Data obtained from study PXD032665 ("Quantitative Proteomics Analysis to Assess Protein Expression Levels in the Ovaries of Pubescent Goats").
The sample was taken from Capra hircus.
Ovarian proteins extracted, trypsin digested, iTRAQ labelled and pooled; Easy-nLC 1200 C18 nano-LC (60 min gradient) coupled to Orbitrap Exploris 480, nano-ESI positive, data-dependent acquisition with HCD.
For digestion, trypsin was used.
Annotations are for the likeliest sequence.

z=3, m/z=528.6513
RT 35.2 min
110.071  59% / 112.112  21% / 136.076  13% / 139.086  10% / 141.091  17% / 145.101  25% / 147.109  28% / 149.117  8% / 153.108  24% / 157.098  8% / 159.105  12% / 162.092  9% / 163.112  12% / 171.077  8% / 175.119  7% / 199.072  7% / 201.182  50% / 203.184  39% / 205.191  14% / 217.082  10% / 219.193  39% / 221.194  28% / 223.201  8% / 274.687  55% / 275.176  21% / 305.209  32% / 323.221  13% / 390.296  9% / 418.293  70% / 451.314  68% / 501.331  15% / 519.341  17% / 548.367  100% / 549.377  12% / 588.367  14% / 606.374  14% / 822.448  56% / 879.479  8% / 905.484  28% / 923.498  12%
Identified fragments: 548.367 is y2 | 418.293 is b1 | 451.314 is y1 | 822.448 is b5 | 274.687 is y2++ | 305.209 is intact tag | 905.484 is b6-H2O | 519.341 is b2 | 501.331 is b2-H2O | 588.367 is b3-H2O | 606.374 is b3 | 923.498 is b6 | 217.082 is TD internal | 390.296 is a1 | 199.072 is TD-H2O internal
Candidates:
#1 [iTRAQ8plex]-LTSTDTIPK[iTRAQ8plex] (confident)
Modifications: an iTRAQ 8-plex tag on the N-terminus and an iTRAQ 8-plex tag on K9
Formula: C56[13C]14H122N16[15N]2O22
Theoretical neutral mass: 1582.9391 Da
Matched intensity: 51%
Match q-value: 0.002
Observed mass: 1582.932 Da